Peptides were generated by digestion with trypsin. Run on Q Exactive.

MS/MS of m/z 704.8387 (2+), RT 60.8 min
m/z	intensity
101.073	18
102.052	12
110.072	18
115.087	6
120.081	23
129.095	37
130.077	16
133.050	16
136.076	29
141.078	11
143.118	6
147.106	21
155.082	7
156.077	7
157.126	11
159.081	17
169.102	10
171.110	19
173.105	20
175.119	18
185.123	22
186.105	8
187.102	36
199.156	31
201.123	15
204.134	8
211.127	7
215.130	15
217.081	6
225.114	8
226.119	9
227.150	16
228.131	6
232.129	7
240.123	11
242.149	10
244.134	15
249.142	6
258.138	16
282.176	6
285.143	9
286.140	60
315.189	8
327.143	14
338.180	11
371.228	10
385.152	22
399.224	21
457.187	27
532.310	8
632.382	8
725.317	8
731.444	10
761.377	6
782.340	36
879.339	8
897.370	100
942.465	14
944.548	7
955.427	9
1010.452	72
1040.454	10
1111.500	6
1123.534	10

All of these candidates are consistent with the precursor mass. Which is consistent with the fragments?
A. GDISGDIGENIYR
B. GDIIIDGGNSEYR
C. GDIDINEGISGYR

Candidate B.

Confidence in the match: very strong
Peak labels: 136.076 = imm(Y) | 175.119 = y1 | 286.140 = b3 | 338.180 = y2 | 371.228 = a4 | 399.224 = b4 | 725.317 = y6 | 782.340 = y7 | 897.370 = y8 | 942.465 = b10 | 1010.452 = y9 | 1123.534 = y10